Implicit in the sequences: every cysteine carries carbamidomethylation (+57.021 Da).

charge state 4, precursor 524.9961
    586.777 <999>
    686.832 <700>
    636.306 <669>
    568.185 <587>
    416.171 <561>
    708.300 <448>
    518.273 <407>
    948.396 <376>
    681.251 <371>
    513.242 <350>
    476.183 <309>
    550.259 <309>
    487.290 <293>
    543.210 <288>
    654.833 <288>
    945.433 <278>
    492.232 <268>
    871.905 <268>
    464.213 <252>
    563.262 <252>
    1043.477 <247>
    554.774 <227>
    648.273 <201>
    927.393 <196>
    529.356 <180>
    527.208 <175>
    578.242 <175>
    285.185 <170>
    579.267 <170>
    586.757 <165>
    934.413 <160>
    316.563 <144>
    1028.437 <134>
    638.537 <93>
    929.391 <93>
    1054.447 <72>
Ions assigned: 487.290 is y4; 1043.477 is y9; 586.777 is y10++ +E; 636.306 is y11++ +V; 686.832 is y12++ +T; 464.213 is b4; 927.393 is b16++; 513.242 is y9-H2O++; 554.774 is y10-CH4SO++; 654.833 is y12-CH4SO++; 708.300 is b6-NH3
Rank 1: GKDYNFTVENM[+15.9949]SAHDKPK (good)
Molecular formula: C90H137N25O31S
Bond coverage: 7 of 17
Organism: Flavobacterium johnsoniae
Observed mass: 2095.955 Da
Stretches of unproven order: G1-Y4, N5-F6, N10-H14, D15-K16, P17-K18

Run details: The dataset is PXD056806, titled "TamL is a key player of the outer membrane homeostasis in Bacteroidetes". Material from Flavobacterium johnsoniae was analysed. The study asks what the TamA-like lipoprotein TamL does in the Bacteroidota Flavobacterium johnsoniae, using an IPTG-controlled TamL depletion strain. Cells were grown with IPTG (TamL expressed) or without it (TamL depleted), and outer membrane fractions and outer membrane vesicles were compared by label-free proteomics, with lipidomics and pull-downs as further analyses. Sample conditions: medium: CYE medium. The digest was prepared with trypsin. Which instrument? timsTOF Pro.